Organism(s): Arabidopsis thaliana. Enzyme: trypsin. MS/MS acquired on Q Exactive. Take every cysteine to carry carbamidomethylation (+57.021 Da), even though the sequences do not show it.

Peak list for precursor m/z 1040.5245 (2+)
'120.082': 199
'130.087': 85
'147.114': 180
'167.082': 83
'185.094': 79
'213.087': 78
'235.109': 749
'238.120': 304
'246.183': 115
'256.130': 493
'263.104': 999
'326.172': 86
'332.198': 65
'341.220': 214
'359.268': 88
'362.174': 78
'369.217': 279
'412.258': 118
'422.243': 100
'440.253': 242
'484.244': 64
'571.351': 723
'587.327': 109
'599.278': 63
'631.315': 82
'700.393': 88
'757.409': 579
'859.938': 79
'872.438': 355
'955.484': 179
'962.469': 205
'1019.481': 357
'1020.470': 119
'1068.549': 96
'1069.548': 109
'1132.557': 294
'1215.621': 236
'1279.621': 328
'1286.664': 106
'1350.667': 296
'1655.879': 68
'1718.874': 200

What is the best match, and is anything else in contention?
{"DFVPSALAFLM(ox)N(deam)GEPDIVK": "confident, 99%"}

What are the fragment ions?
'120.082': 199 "F immonium"
'130.087': 85 "y1-NH3"
'147.114': 180 "y1"
'167.082': 83 "internal-PS-H2O"
'185.094': 79 "internal-PS"
'213.087': 78 "internal-PD"
'235.109': 749 "a2"
'238.120': 304 "internal-PSA-H2O"
'246.183': 115 "y2"
'256.130': 493 "internal-PSA"
'263.104': 999 "b2"
'326.172': 86 "internal-PDI"
'332.198': 65 "internal-LAF"
'341.220': 214 "n/a"
'359.268': 88 "y3"
'362.174': 78 "b3"
'369.217': 279 "internal-PSAL"
'412.258': 118 "n/a"
'422.243': 100 "n/a"
'440.253': 242 "internal-PSALA"
'484.244': 64 "n/a"
'571.351': 723 "y5"
'587.327': 109 "n/a"
'599.278': 63 "b6-H2O"
'631.315': 82 "y11-H2O²⁺"
'700.393': 88 "y6"
'757.409': 579 "y7"
'859.938': 79 "y16²⁺"
'872.438': 355 "y8"
'955.484': 179 "y9-CH4SO"
'962.469': 205 "n/a"
'1019.481': 357 "y9"
'1020.470': 119 "n/a"
'1068.549': 96 "n/a"
'1069.548': 109 "n/a"
'1132.557': 294 "y10"
'1215.621': 236 "n/a"
'1279.621': 328 "y11"
'1286.664': 106 "y12-CH4SO"
'1350.667': 296 "y12"
'1655.879': 68 "n/a"
'1718.874': 200 "y16"

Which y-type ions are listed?
y1, y2, y3, y5, y6, y7, y8, y9, y10, y11, y12 and y16.

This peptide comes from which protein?
Alkaline/neutral invertase CINV1 (CINV1, Q9LQF2), residues 127 to 145 (shared; other genes: 9).

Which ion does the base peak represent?
The peak at m/z 263.104 belongs to b2, i.e. the first 2 residues (DF), charge 1+.

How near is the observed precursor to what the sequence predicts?
Against the calculated m/z of 1040.5190, the error is +5.3 ppm.